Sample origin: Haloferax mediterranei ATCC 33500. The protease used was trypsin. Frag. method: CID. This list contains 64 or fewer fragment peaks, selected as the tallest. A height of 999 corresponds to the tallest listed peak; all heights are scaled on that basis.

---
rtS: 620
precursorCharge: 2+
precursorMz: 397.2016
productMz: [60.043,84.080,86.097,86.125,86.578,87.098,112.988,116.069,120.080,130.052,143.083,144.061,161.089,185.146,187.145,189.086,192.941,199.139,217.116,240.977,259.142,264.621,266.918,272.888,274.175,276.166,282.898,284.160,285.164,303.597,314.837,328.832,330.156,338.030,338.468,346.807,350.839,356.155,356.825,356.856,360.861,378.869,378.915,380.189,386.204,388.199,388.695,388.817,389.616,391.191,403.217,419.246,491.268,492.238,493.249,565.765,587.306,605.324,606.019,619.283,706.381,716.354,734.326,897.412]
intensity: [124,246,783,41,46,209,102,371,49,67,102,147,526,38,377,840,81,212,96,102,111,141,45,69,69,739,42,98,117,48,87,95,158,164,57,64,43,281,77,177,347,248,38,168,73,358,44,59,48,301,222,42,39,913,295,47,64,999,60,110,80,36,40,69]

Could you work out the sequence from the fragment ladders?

The precursor m/z of 397.2016 at charge 2+ translates to a neutral mass of 792.389 Da.

y series | from C-terminus | start H2O + H+ (19.018):
y2 276.166: +257.148 = a gap that could be E + K, or R + T
y3 391.191: +115.025 = D
y4 492.238: +101.047 = T
y5 605.324: +113.086 = L/I
MH+ minus the last y ion: 188.07 = a gap that could be G + M, or S + T

b-ion series, N-terminus onward, starting at 1.007 (a proton):
b2 189.086: +188.079 = a gap that could be G + M, or S + T
b4 403.217: +214.131 = a gap that could be L/I + T
b6 619.283: +216.066 = a gap that could be D + T, or E + S
From the last b ion to the whole peptide (MH+ - H2O): 156.10 = R

Between the cleavages of b 619.283 and y 276.166, by the precursor mass: 101.05 = T

From these steps alone: [188.079 Da]LTDTR. I and L are not distinguished.

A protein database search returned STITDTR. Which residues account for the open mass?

- ST: calculated 188.080, observed 188.079
The peptide's calculated mass is 792.398 Da.

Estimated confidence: probable
Annotated peaks:
605.32: y5
492.24: y4
189.09: b2
86.10: imm L/I
276.17: y2
161.09: a2
388.20: p-H2O²⁺
391.19: y3
403.22: b4
60.04: imm S
259.14: y2-NH3
619.28: b6
284.16: b3-H2O
274.18: a3
587.31: y5-H2O
388.70: p-NH3²⁺